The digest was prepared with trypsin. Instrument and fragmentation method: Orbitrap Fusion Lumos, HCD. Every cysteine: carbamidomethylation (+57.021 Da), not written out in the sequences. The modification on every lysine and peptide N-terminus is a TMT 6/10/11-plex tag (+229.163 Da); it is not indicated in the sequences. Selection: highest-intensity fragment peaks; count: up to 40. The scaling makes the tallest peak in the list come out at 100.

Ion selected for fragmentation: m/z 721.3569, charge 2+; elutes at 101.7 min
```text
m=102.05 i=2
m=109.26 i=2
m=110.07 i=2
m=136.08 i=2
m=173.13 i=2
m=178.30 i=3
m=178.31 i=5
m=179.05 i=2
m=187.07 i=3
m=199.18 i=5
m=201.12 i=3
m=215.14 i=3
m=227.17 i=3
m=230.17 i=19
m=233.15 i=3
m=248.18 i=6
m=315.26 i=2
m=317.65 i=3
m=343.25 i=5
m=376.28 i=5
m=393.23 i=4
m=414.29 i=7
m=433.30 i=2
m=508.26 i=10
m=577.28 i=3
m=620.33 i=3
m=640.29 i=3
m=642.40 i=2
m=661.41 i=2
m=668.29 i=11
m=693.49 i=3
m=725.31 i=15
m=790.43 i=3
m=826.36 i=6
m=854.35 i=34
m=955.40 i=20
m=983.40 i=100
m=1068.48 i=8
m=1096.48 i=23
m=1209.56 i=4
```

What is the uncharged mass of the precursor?
It is 1440.699 Da, since (m/z − 1.00728) × 2 gives that value.

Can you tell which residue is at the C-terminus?
T, threonine.

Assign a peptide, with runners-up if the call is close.
- YDCGEEILIT, 0.99

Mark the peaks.
102.05 y1-H2O; 136.08 Imm-Y; 187.07 int GE; 199.18 int IL-CO; 215.14 y2-H2O; 227.17 int IL; 230.17 cleaved tag; 233.15 y2; 393.23 b1; 508.26 b2; 640.29 a3; 668.29 b3; 725.31 b4; 826.36 a5; 854.35 b5; 955.40 a6; 983.40 b6; 1068.48 a7; 1096.48 b7; 1209.56 b8

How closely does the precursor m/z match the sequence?
Taking 721.3577 as the calculated m/z, the error equals -1.2 ppm.

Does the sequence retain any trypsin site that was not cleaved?
No.

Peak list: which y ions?
y2.

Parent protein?
Eukaryotic translation initiation factor 5A-1 (Eif5a, P63242), residues 127 to 136.